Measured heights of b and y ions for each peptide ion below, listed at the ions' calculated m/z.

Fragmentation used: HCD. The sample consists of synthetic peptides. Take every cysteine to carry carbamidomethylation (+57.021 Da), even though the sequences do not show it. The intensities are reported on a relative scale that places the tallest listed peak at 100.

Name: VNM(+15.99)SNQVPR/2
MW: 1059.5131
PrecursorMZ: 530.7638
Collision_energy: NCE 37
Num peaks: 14
175.119 14 y1
214.119 22 b2
272.172 100 y2
361.154 5 b3
371.240 23 y3
424.208 3 y7++
481.230 2 y8++
499.299 18 y4
562.229 2 b5
613.342 32 y5
690.288 2 b6
700.374 77 y6
847.409 17 y7
961.452 5 y8

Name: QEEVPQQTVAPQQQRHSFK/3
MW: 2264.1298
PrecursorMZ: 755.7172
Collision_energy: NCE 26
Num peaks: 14
258.108 8 b2
387.151 10 b3
486.219 6 b4
578.305 6 y9++
613.823 4 y10++
663.357 2 y11++
713.881 4 y12++
777.910 7 y13++
841.940 3 y14++
890.466 100 y15++
940.000 9 y16++
1004.522 8 y17++
1155.602 8 y9
1226.639 2 y10

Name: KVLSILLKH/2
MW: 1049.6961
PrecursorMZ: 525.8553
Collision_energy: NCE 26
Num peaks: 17
156.077 100 y1
228.171 8 b2
284.172 6 y2
341.255 4 b3
397.256 3 y3
412.274 3 y7++
428.287 2 b4
461.808 4 y8++
510.340 5 y4
541.371 6 b5
623.424 4 y5
654.455 8 b6
710.456 11 y6
767.539 22 b7
823.540 36 y7
895.634 36 b8
922.608 16 y8

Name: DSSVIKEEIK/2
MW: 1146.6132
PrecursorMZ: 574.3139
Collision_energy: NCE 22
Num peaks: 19
147.113 31 y1
203.066 9 b2
260.197 100 y2
290.098 11 b3
389.167 19 b4
389.239 7 y3
429.768 8 y7++
444.719 2 b8++
473.284 41 y8++
502.251 11 b5
516.800 77 y9++
518.282 11 y4
630.346 1 b6
646.377 21 y5
759.461 28 y6
858.529 7 y7
888.431 44 b8
945.562 6 y8
1001.515 12 b9